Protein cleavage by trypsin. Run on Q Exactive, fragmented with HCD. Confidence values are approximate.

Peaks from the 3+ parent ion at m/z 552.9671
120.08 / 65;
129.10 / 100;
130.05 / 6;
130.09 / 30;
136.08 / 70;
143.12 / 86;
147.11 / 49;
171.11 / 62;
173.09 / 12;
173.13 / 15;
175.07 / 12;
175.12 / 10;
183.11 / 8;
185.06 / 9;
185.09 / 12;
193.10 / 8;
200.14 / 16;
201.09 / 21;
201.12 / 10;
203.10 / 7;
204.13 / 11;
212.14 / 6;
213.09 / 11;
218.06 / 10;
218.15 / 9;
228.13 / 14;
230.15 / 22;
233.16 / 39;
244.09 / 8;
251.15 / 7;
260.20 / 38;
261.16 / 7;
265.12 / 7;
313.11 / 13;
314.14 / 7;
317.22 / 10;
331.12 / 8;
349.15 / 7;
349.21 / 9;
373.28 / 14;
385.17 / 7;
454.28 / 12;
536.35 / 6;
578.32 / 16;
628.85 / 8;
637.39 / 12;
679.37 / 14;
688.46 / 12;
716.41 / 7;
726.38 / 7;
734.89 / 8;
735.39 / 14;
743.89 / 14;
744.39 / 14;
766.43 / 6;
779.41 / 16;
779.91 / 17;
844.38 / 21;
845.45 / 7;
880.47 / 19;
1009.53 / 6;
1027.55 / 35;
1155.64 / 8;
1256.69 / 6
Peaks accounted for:
y1+ +K 147.11
y2+ +L 260.20
y3+ +L 373.28
y4+ +Y 536.35
y5+ +T 637.39
y6+ +E 766.43
y7+ +N 880.47
y8+ +F 1027.55
y9+ +K 1155.64
y9++ 578.32
y10+ +T 1256.69
y10++ 628.85
y11++ +T 679.37
y12++ +E 743.89
y13++ +A 779.41
b2+ +VA 171.11
y1-H2O+ 129.10
y1-NH3+ 130.09
y8-H2O+ 1009.53
y12-H2O++ 734.89
a2+ 143.12
internal-AE-CO 173.09
internal-TT-H2O 185.09
internal-AE 201.09
internal-TT 203.10
internal-TK-H2O 212.14
internal-TK 230.15
internal-NE 244.09
internal-TY 265.12
imm(F) 120.08
imm(Y) 136.08
y12-H2O++ iso1 735.39
y12++ iso1 744.39
y13++ iso1 779.91
ID: VAETTKFNETYLLK
Estimated confidence: very high, 99%
Alternatives: -
PTMs: none | Molecular formula: C76H121N17O24 | Precursor mass error: +1.5 ppm | Matched intensity: 72% | Bond coverage: 13 of 13 | Measured neutral mass: 1655.879 Da | Order taken from the database: none